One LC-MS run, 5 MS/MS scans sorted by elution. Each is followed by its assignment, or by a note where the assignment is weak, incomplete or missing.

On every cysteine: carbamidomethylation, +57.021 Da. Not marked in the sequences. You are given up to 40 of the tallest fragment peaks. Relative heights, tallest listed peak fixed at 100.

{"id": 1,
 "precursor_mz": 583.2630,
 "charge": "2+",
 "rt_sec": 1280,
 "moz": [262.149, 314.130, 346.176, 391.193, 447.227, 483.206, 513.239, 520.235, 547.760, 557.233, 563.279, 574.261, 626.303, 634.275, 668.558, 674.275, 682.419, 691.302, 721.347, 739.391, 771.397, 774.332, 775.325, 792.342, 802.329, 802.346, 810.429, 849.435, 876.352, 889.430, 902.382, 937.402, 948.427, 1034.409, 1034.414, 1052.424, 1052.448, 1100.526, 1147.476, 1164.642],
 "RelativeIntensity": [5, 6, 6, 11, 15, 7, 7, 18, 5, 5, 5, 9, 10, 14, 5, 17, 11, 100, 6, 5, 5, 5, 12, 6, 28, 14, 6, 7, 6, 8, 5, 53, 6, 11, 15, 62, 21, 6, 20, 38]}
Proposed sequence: LDYT[-18.0106]GNEESR
Confidence: 0.80
Other contenders: anything else - 0.20
Assignments: 262.149 = y2 | 391.193 = y3 | 520.235 = y4 | 634.275 = y5 | 691.302 = y6 | 774.332 = y7 | 937.402 = y8 | 1052.424 = y9 | 775.325 = b7 | 674.275 = y6-NH3 | 1034.414 = y9-H2O | 574.261 = precursor-H2O^2

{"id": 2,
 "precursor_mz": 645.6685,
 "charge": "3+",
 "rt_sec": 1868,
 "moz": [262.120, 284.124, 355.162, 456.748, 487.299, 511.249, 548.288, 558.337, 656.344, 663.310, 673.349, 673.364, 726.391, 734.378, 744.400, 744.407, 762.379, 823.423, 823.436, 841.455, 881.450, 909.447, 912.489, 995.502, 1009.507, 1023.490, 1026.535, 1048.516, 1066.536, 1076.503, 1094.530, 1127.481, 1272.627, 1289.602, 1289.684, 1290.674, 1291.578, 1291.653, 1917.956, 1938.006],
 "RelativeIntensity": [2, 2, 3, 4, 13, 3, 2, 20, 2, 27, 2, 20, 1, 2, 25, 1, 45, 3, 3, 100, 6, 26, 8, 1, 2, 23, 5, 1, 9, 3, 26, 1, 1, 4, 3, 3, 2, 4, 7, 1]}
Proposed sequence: VRYEN[+0.9840]VFNAPADAPSKR
Confidence: 0.90
Other contenders: none close
Precursor error: +9.8 ppm; Bonds covered: 10 of 16; Organism: Chryseobacterium nematophagum
Assignments: 487.299 = y4 | 558.337 = y5 | 673.364 = y6 | 744.400 = y7 | 841.455 = y8 | 912.489 = y9 | 456.748 = y9^2 | 1026.535 = y10 | 548.288 = b4 | 663.310 = b5 | 762.379 = b6 | 909.447 = b7 | 1023.490 = b8 | 1094.530 = b9 | 656.344 = y6-NH3 | 726.391 = y7-H2O | 823.436 = y8-H2O | 1009.507 = y10-NH3 | 881.450 = a7 | 995.502 = a8 | 1066.536 = a9 | 262.120 = internal FN | 284.124 = internal PAD | 355.162 = internal APAD

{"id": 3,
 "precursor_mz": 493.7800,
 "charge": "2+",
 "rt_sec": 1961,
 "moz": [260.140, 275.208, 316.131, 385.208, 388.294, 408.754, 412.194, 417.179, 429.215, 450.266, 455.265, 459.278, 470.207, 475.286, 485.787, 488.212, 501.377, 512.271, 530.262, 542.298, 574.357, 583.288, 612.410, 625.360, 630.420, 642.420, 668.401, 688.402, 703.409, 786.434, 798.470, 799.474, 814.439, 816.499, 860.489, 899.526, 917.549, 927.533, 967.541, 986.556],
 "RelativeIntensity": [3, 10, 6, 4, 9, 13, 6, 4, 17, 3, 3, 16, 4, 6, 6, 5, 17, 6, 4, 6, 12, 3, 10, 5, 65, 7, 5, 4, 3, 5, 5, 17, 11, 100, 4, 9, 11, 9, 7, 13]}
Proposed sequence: SLT[-18.0106]EVLQSK
Confidence: 0.35
Other contenders: anything else - 0.65
Assignments: 475.286 = y4 | 574.357 = y5 | 703.409 = y6 | 786.434 = y7 | 899.526 = y8 | 450.266 = y8^2 | 512.271 = b5 | 625.360 = b6 | 385.208 = y7-NH3^2 | 986.556 = precursor

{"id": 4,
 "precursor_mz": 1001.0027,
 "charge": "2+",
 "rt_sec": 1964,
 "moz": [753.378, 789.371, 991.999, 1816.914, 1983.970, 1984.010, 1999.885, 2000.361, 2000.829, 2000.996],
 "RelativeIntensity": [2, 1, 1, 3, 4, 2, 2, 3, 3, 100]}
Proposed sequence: PSPDKEVFVNVGDEVANGK
Confidence: 0.60
Other contenders: anything else - 0.40
Assignments: 789.371 = y8 | 1816.914 = y17 | 753.378 = b7 | 991.999 = precursor-H2O^2 | 2000.996 = precursor

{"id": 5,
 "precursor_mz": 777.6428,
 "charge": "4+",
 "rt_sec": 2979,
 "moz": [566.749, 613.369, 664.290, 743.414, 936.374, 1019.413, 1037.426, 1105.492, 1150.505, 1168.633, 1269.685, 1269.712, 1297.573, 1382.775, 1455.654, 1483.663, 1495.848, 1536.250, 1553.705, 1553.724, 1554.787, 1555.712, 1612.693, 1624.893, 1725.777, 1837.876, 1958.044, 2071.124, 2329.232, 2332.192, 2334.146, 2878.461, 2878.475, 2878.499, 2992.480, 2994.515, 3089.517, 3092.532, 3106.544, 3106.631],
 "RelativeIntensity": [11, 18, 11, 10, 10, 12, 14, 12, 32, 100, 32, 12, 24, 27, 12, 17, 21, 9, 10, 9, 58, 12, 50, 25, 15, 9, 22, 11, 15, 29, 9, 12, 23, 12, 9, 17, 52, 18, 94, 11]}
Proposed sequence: NN[+0.9840]GGGHFNHTLFWEILTPGGSKEPVGNVK
Confidence: 0.70
Other contenders: NNGGGHFN[+0.9840]HTLFWEILTPGGSKEPVGNVK - 0.10; N[+0.9840]NGGGHFNHTLFWEILTPGGSKEPVGNVK - 0.05
Assignments (top candidate): 613.369 = y6 | 1168.633 = y12 | 1269.685 = y13 | 1382.775 = y14 | 1495.848 = y15 | 1624.893 = y16 | 1958.044 = y18 | 2071.124 = y19 | 2878.461 = y27 | 936.374 = b9 | 1037.426 = b10 | 1150.505 = b11 | 1297.573 = b12 | 1483.663 = b13 | 1612.693 = b14 | 1725.777 = b15 | 1019.413 = b10-H2O | 566.749 = b11-H2O^2 | 1455.654 = a13

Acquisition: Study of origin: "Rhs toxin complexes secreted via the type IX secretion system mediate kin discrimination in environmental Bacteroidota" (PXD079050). Sample organism: Chryseobacterium nematophagum. The sample: material: culture supernatant (secreted proteins); time: overnight culture; extract: TCA precipitation. Proteolysis was carried out with trypsin. Mass spectrometer used: timsTOF HT.